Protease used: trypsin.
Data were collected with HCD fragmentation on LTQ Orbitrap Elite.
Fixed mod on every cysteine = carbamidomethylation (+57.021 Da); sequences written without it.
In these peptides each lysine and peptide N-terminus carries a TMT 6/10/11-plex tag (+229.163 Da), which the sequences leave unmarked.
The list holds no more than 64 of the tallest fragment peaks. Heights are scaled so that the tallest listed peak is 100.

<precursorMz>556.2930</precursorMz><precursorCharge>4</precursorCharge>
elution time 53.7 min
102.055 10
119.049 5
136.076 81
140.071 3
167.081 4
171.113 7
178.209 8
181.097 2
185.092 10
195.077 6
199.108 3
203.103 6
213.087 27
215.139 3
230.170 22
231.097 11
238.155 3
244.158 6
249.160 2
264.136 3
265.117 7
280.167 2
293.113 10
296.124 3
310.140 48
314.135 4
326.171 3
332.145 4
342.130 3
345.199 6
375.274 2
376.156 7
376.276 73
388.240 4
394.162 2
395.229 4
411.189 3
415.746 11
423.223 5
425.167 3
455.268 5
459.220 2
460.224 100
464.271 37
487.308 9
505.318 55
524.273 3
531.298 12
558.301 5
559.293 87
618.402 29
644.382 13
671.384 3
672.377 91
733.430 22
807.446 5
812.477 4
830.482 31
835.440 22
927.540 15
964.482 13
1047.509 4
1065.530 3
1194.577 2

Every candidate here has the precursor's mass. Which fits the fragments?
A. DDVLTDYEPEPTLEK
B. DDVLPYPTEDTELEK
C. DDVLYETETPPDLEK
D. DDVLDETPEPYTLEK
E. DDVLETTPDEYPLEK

C, which is DDVLYETETPPDLEK. b and y ion matches: 7 for A, 7 for B, 16 for C, 7 for D and 7 for E.

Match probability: 99%
Assigned peaks: 102.06 (immonium E), 136.08 (immonium Y), 171.11 (internal TP-CO), 181.10 (internal TP-H2O), 185.09 (internal PD-CO), 199.11 (internal TP), 203.10 (internal ET-CO), 213.09 (internal PD), 230.17 (whole tag), 231.10 (internal ET), 244.16 (y2-H2O^2+), 265.12 (internal YE-CO), 293.11 (internal YE), 310.14 (internal PPD), 314.14 (internal TET-H2O), 326.17 (internal PDL), 332.15 (internal TET), 345.20 (b1), 376.28 (y1), 394.16 (internal YET), 411.19 (internal TPPD), 415.75 (y5^2+), 423.22 (internal PPDL), 455.27 (y6-H2O^2+), 460.22 (b2), 464.27 (y6^2+), 487.31 (y2-H2O), 505.32 (y2), 531.30 (a3), 559.29 (b3), 618.40 (y3), 644.38 (a4), 672.38 (b4), 733.43 (y4), 807.45 (a5), 812.48 (y5-H2O), 830.48 (y5), 835.44 (b5), 927.54 (y6), 964.48 (b6), 1065.53 (b7), 1194.58 (b8)